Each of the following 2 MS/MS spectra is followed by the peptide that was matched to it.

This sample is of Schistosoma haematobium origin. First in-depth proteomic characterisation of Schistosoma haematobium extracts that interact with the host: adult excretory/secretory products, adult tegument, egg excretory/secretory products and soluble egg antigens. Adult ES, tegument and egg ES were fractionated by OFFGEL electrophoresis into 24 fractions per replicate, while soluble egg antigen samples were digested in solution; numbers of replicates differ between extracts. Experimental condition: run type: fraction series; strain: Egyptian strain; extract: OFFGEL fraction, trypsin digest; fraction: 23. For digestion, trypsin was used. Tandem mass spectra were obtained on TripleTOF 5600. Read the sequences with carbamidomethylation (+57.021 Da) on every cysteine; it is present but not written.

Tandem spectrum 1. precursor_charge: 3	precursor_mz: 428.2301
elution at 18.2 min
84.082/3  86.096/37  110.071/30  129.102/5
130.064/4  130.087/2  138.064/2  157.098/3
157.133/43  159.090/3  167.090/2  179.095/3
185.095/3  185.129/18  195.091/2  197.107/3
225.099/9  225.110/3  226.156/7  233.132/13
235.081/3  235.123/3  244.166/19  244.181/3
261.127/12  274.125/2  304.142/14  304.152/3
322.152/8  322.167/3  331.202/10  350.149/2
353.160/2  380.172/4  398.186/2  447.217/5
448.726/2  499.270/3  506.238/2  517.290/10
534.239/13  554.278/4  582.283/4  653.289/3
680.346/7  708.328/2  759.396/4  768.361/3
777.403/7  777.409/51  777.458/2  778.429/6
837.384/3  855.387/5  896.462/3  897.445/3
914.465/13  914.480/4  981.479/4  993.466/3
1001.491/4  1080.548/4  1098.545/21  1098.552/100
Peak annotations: {"84.082": "K-NH3 immonium", "86.096": "L/I immonium", "110.071": "H immonium", "129.102": "y1-H2O", "130.087": "y1-NH3", "157.098": "y3-H2O++", "157.133": "a2", "159.090": "W immonium", "185.095": "internal PS", "185.129": "b2", "197.107": "internal SH-CO", "225.099": "internal SH", "226.156": "y2-H2O", "233.132": "internal PY-CO", "235.123": "internal HP", "244.166": "y2", "261.127": "internal PY", "274.125": "internal WS", "304.142": "internal PSH-H2O", "322.152": "internal PSH", "331.202": "y3", "350.149": "internal YW", "398.186": "internal HPY", "448.726": "y7-H2O++", "499.270": "y4-H2O", "517.290": "y4", "534.239": "internal PYWS", "680.346": "y5", "759.396": "y6-H2O", "768.361": "internal PSHPYW", "777.403": "y6", "896.462": "y7-H2O", "897.445": "y7-NH3", "914.465": "y7", "1001.491": "y8", "1080.548": "y9-H2O", "1098.545": "y9"}
Top hit: ALPSHPYWSPK
ID confidence: confident
Not ruled out: none

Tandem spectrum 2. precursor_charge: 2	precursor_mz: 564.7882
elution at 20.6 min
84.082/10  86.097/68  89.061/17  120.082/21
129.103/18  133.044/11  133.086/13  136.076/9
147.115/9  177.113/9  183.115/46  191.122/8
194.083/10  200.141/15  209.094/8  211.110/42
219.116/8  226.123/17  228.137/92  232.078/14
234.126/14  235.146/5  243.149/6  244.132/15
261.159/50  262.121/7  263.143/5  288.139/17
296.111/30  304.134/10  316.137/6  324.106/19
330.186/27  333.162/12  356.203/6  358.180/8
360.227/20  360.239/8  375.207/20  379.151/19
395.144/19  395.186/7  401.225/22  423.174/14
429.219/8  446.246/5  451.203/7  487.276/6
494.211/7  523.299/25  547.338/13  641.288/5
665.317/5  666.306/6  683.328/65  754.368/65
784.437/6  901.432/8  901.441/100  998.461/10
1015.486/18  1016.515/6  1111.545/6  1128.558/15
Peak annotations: {"84.082": "K-NH3 immonium", "86.097": "L/I immonium", "120.082": "F immonium", "129.103": "y1-H2O", "133.044": "C(cam) immonium", "136.076": "Y immonium", "147.115": "y1", "191.122": "internal FA-CO", "200.141": "a2", "211.110": "b2-NH3", "219.116": "internal FA", "228.137": "b2", "232.078": "internal AC", "234.126": "internal NF-CO", "235.146": "internal YV-CO", "243.149": "y2-H2O", "244.132": "y2-NH3", "261.159": "y2", "262.121": "internal NF", "263.143": "internal YV", "296.111": "internal CY-CO", "324.106": "internal CY", "333.162": "internal NFA", "358.180": "b3-NH3", "360.227": "y3", "375.207": "b3", "379.151": "internal FAC", "395.144": "internal ACY", "423.174": "internal CYV", "429.219": "b4-NH3", "446.246": "b4", "494.211": "internal ACYV", "523.299": "y4", "666.306": "y5-NH3", "683.328": "y5", "754.368": "y6", "901.432": "y7", "998.461": "y8-NH3", "1015.486": "y8", "1128.558": "precursor"}
Top hit: LNFACYVNK
ID confidence: confident
Not ruled out: none